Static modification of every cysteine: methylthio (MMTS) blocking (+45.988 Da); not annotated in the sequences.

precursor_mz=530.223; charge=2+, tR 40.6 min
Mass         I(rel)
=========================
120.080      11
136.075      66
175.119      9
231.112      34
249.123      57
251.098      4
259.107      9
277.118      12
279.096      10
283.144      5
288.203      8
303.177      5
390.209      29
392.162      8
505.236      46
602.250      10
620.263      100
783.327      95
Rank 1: EFYDDSQR 99%
Formula: C45H62N12O18
Monoisotopic mass: 1058.4305 Da
Intensity explained: 90%
Bond coverage: 6 of 7
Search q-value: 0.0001
Neutral mass: 1058.431 Da
Peak annotations: immonium F (120.080), immonium Y (136.075), y1 (175.119), a2 (249.123), b2-H2O (259.107), b2 (277.118), internal YD (279.096), y2 (303.177), y3 (390.209), y6++ (392.162), y4 (505.236), y5-H2O (602.250), y5 (620.263), y6 (783.327)

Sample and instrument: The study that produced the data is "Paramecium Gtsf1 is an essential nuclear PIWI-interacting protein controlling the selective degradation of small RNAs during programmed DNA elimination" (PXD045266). The sample comes from Paramecium triaurelia. Sample conditions: strain: 51; material: whole cells; time: about 1.5 h before onset of autogamy; extract: anti-FLAG immunoprecipitation. The protease here was trypsin. Acquisition was done on LTQ Orbitrap Elite.